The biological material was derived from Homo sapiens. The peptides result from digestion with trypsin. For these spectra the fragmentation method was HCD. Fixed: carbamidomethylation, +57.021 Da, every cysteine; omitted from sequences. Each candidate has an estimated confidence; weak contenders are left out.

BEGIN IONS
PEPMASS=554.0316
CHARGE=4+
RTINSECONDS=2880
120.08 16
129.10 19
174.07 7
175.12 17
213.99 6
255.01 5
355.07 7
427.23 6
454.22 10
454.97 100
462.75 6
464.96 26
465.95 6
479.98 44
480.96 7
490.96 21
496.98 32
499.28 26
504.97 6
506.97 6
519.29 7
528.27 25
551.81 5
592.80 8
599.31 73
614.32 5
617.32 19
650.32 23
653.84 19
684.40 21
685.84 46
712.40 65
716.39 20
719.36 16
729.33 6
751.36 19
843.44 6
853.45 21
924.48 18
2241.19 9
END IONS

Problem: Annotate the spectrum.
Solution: 175.12 = y1; 427.23 = y7 2+; 462.75 = y8 2+; 519.29 = y9 2+; 528.27 = b4; 592.80 = y10 2+; 599.31 = b5; 617.32 = y5; 650.32 = y11 2+; 653.84 = y12-CH4SO 2+; 684.40 = a6; 685.84 = y12 2+; 712.40 = b6; 716.39 = y6; 719.36 = y13-CH4SO 2+; 751.36 = y13 2+; 843.44 = b7; 853.45 = y7; 924.48 = y8

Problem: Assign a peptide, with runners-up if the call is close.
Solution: RLEEALMADM(+15.99)LAHVEELAR
Posterior probability: 0.99
Other possibilities: n/a

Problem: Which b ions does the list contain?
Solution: b4, b5, b6 and b7.